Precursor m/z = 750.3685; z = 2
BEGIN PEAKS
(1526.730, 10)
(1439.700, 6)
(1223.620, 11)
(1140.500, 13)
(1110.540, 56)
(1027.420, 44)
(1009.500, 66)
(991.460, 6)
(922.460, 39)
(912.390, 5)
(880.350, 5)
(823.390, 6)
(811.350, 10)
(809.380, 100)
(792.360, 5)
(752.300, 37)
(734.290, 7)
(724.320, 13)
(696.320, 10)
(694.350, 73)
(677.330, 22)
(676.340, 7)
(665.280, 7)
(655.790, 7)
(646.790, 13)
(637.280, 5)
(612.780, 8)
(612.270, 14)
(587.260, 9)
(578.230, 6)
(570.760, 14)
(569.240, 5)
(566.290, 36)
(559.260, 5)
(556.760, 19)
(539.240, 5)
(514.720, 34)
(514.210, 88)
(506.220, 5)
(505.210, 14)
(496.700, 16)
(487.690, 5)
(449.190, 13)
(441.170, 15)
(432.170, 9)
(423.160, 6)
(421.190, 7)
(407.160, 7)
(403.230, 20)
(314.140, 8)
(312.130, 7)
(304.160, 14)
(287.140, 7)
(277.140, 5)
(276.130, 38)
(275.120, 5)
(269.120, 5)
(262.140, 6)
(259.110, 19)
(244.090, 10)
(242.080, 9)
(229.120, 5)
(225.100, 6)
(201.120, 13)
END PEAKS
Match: HGHFLFVVGEDDK
Match probability: 25%
Could also be: other, probability 75%
Precursor neutral mass: 1498.722 Da
Identified fragments: 262.140 (y2+), 314.140 (b3-H2O+)

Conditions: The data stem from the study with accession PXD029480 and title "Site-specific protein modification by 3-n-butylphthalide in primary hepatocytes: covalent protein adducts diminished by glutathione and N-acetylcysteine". Organism of origin: Rattus norvegicus. Cleavage enzyme: trypsin. The instrument was Q Exactive HF-X.